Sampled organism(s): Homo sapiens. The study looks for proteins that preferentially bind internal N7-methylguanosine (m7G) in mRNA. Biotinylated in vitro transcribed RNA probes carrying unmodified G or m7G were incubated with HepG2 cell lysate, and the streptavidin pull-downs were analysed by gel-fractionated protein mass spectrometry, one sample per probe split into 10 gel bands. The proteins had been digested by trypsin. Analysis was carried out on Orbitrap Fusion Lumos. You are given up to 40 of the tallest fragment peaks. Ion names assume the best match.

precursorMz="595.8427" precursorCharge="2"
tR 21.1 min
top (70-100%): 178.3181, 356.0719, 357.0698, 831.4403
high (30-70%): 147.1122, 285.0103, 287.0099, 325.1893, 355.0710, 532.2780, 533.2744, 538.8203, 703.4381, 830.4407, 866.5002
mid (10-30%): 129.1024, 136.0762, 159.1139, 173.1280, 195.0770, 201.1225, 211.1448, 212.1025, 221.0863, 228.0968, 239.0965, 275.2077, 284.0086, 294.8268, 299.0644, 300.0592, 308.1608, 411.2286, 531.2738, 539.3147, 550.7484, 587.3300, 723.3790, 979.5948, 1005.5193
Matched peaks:
ion	m/z
y1-H2O	129.10
immonium Y	136.08
y1	147.11
b2-NH3	195.08
b2	212.10
y2	275.21
b3-NH3	308.16
b3	325.19
y9++	538.82
precursor-NH3++	587.33
y6	703.44
y7	866.50
y8	979.59
First choice: NPIYSLIDKK
Match probability: 99%
Other candidates: none found
PTMs: none | Molecular formula: C55H91N13O16 | Calculated monoisotopic mass: 1189.6707 Da | Protein: TATA box-binding protein-associated factor RNA polymerase I subunit D (TAF1D, Q9H5J8) | Residues: 114-123 | Observed mass: 1189.671 Da